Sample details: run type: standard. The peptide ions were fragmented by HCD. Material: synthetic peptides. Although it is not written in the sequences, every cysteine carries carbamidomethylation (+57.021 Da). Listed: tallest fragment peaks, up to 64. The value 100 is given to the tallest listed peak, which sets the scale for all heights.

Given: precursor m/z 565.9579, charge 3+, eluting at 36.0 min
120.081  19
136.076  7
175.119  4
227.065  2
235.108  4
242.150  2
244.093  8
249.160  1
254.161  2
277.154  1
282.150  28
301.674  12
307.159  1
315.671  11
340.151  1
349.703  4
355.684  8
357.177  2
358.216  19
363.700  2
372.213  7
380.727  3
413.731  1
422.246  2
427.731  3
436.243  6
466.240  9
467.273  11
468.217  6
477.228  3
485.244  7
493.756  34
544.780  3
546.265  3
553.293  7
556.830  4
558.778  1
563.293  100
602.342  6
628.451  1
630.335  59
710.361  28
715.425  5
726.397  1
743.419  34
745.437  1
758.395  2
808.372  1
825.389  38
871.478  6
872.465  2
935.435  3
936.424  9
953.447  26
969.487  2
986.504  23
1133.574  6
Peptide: PRVNYLQDFPYQR (confident)
Mods: none
Molecular formula: C78H114N22O21
Matched intensity: 89%
Residues whose order the peaks leave open: P1-R2, V3-N4, Y11-Q12
Peak assignments:
120.081  19 = imm F
136.076  7 = imm Y
175.119  4 = y1
227.065  2 = unknown
235.108  4 = unknown
242.150  2 = int(LQ)
244.093  8 = int(QD)
249.160  1 = int(YL-CO)
254.161  2 = b2
277.154  1 = int(YL)
282.150  28 = y4++
301.674  12 = unknown
307.159  1 = b5-NH3++
315.671  11 = b5++
340.151  1 = unknown
349.703  4 = unknown
355.684  8 = y5++
357.177  2 = int(LQD)
358.216  19 = unknown
363.700  2 = b6-NH3++
372.213  7 = b6++
380.727  3 = unknown
413.731  1 = unknown
422.246  2 = unknown
427.731  3 = b7-NH3++
436.243  6 = b7++
466.240  9 = y3
467.273  11 = b4
468.217  6 = y7-H2O++
477.228  3 = y7++
485.244  7 = b8-NH3++
493.756  34 = b8++
544.780  3 = unknown
546.265  3 = y4-NH3
553.293  7 = unknown
556.830  4 = unknown
558.778  1 = b9-NH3++
563.293  100 = y4
602.342  6 = a5
628.451  1 = unknown
630.335  59 = b5
710.361  28 = y5
715.425  5 = a6
726.397  1 = b6-NH3
743.419  34 = b6
745.437  1 = unknown
758.395  2 = unknown
808.372  1 = unknown
825.389  38 = y6
871.478  6 = b7
872.465  2 = unknown
935.435  3 = y7-H2O
936.424  9 = y7-NH3
953.447  26 = y7
969.487  2 = b8-NH3
986.504  23 = b8
1133.574  6 = b9